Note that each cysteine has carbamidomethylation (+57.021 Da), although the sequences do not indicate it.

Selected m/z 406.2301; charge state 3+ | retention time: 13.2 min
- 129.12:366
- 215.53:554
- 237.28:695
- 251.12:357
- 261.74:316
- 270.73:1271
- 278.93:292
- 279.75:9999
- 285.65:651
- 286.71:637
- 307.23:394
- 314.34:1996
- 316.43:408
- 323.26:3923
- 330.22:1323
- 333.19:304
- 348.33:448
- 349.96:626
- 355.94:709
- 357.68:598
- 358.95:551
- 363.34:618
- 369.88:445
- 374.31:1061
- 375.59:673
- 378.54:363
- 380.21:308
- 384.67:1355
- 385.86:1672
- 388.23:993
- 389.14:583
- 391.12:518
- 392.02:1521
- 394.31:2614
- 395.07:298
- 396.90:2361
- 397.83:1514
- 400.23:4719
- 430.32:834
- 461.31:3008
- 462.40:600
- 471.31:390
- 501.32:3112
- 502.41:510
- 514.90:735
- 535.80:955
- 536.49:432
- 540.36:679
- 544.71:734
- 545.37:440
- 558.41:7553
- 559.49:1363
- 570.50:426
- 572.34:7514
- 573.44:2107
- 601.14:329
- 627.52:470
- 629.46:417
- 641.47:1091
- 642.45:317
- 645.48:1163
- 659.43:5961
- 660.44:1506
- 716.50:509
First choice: (carb)-SRTIASPSARK
Match probability: 0.75
Alternatives: none
Observed mass: 1215.668 Da
Peaks accounted for:
| m/z | ion |
|---|---|
| 129.12 | y(1)-H2O+ |
| 270.73 | y(5)-H2O++ |
| 279.75 | y(5)++ |
| 314.34 | y(6)-H2O++ |
| 323.26 | y(6)++ |
| 330.22 | b(6)++ |
| 374.31 | y(3)+ |
| 388.23 | b(3)+ |
| 400.23 | prec-H2O+++ |
| 461.31 | y(4)+ |
| 462.40 | y(4)+ iso1 |
| 501.32 | b(4)+ |
| 502.41 | b(4)+ iso1 |
| 535.80 | b(10)++ |
| 558.41 | y(5)+ |
| 559.49 | y(5)+ iso1 |
| 572.34 | b(5)+ |
| 573.44 | b(5)+ iso1 |
| 645.48 | y(6)+ |
| 659.43 | b(6)+ |
| 660.44 | b(6)+ iso1 |
| 716.50 | y(7)+ |

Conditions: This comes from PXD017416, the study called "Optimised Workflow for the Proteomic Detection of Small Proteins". The sample was prepared from Bacillus subtilis subsp. subtilis str. 168. Experimental condition: strain: 168 trp+; material: cells; extract: Lys-C digest; method: LTQ Orbitrap Elite, CID. The data were collected using CID fragmentation. Fragments were measured at unit resolution, so match them within 0.5 m/z.